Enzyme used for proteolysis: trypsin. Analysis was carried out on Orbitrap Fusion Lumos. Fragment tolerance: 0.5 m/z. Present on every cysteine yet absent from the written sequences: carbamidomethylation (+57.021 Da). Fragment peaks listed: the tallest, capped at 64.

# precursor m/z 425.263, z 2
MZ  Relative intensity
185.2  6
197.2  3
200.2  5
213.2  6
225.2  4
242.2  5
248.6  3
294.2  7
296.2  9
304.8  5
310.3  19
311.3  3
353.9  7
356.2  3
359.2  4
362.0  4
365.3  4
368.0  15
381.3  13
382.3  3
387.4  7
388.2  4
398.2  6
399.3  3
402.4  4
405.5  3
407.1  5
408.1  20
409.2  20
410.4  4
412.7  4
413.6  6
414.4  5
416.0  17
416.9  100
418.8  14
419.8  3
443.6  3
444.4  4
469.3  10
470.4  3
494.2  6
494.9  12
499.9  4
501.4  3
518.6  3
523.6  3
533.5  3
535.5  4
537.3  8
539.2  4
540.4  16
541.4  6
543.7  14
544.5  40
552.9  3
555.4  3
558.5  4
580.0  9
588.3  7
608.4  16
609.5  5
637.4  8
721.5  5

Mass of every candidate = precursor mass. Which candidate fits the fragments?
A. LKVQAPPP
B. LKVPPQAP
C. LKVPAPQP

Candidate A: LKVQAPPP.

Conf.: 98%
Explained peaks:
213.2: y2
225.2: b2-NH3
242.2: b2
310.3: y3
368.0: b7++
381.3: y4
382.3: y4 isotope
469.3: b4
470.4: b4 isotope
540.4: b5
541.4: b5 isotope
608.4: y6
637.4: b6